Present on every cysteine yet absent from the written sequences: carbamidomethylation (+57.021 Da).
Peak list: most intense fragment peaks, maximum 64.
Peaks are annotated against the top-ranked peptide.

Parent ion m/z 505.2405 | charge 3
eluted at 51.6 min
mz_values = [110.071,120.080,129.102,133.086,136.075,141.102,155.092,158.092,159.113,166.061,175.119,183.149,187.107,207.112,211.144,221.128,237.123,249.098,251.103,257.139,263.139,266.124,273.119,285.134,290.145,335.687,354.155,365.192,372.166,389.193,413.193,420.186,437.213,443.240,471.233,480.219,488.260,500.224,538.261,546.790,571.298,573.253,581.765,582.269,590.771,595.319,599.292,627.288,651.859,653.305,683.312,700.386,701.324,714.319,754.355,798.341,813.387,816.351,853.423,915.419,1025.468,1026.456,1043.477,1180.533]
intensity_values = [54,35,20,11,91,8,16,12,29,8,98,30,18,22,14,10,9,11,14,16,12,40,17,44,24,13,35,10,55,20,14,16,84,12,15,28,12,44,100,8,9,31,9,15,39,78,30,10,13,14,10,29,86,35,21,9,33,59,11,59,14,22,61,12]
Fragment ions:
175.119,y1 +R
290.145,y2 +D
437.213,y3 +F
538.261,y4 +T
701.324,y5 +Y
816.351,y6 +D
915.419,y7 +V
1043.477,y8 +Q
1180.533,y9 +H
590.771,y9++
187.107,b2 +VS
471.233,b4 +FH
599.292,b5 +Q
813.387,b7 +VD
158.092,y1-NH3
273.119,y2-NH3
420.186,y3-NH3
683.312,y5-H2O
798.341,y6-H2O
1025.468,y8-H2O
1026.456,y8-NH3
581.765,y9-H2O++
582.269,b5-NH3
480.219,b8-NH3++
159.113,a2
443.240,a4
571.298,a5
257.139,internal FH-CO
266.124,internal HQ
285.134,internal FH
354.155,internal SFH-H2O
365.192,internal HQV
372.166,internal SFH
413.193,internal FHQ
500.224,internal SFHQ
110.071,Imm-H
120.080,Imm-F
136.075,Imm-Y
Proposed peptide: VSFHQVDYTFDR
ID confidence: 99%
Elemental formula: C69H96N18O21 | Theoretical neutral mass: 1512.6997 Da | Precursor mass error: -0.0 ppm | Intensity explained: 74% | Protein's organism: Homo sapiens | Measured neutral mass: 1512.700 Da

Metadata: The material is from Homo sapiens. The sample: clinical group: histologically normal; time: adult; material: B cells; extract: basic reversed-phase peptide fractionation; method: basic reversed-phase fractionation, LTQ Orbitrap Elite; fraction: 13. Method used for fragmentation: HCD.